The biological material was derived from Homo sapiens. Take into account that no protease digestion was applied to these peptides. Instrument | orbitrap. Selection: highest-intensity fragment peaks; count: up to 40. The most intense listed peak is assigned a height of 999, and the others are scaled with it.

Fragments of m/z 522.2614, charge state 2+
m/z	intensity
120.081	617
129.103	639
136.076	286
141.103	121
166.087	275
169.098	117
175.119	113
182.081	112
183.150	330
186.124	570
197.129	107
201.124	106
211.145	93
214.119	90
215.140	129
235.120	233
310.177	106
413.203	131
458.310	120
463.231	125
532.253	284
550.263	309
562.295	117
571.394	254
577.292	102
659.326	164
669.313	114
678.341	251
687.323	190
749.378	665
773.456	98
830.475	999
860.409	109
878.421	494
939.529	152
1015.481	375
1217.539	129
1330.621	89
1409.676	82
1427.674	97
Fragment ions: 120.081 = F immonium, 166.087 = y1, 235.120 = b2, 463.231 = b4, 562.295 = b5
Putative IDs:
  HPDLVSQTF	98%
Modified residues: none | Chemical formula: C47H70N12O15 | Theoretical neutral mass: 1042.5084 Da | Precursor mass error: -0.1 ppm | Matched intensity: 14% | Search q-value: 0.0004 | Protein match: Ras-interacting protein 1 (RASIP1, Q5U651) | Observed mass: 1042.508 Da
Likely interfering peptide: NVGSDIAVLR (2+, m/z 522.30): 175.119 = y1, 214.119 = b2, 458.310 = y4, 571.394 = y5, 773.456 = y7, 830.475 = y8